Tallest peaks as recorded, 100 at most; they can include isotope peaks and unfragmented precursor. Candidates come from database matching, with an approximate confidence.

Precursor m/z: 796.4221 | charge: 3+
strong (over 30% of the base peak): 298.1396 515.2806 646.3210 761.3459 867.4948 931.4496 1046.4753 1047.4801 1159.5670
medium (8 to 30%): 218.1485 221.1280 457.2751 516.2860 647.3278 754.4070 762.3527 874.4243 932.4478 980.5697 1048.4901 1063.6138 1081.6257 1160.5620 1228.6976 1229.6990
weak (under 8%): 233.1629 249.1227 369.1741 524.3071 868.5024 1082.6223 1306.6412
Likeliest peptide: GKGITPEALLTFIDGLDMPAEAK
How sure: 99%
Close rivals: none found
Mods: none
Formula: C107H175N25O34S
Monoisotopic mass: 2386.2454 Da
Mass error: -0.4 ppm
Bonds covered: 13 of 22
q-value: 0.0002
Neutral mass: 2386.244 Da
Assignments:
  218.15 y2
  221.13 internal-TF-CO
  249.12 internal-TF
  298.14 internal-PEA
  369.17 internal-PAEA
  457.28 b5
  515.28 y5
  516.29 y5 13C
  524.31 internal-PEALL
  646.32 y6
  647.33 y6 13C
  754.41 b8
  761.35 y7
  762.35 y7 13C
  867.49 b9
  868.50 b9 13C
  874.42 y8
  931.45 y9
  932.45 y9 13C
  980.57 b10
  1046.48 y10
  1047.48 y10 13C
  1048.49 y10 13C2
  1063.61 b11-H2O
  1081.63 b11
  1082.62 b11 13C
  1159.57 y11
  1160.56 y11 13C
  1228.70 b12
  1229.70 b12 13C
  1306.64 y12

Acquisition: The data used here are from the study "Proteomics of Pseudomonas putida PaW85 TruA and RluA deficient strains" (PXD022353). Sample species: Pseudomonas putida KT2440. The study asks how loss of the tRNA pseudouridine synthases TruA or RluA changes the proteome of Pseudomonas putida, in relation to an elevated mutation frequency. Wild-type, truA deletion and rluA deletion strains were grown in three independent cultures each to mid-log phase and compared by label-free whole-cell proteomics. The sample: strain: PaW85 (KT2440 isogenic); material: whole cells; genotype: wild type; medium: M9 glucose + casamino acids; time: mid-log phase. Protease: trypsin. Analysis was carried out on LTQ Orbitrap XL.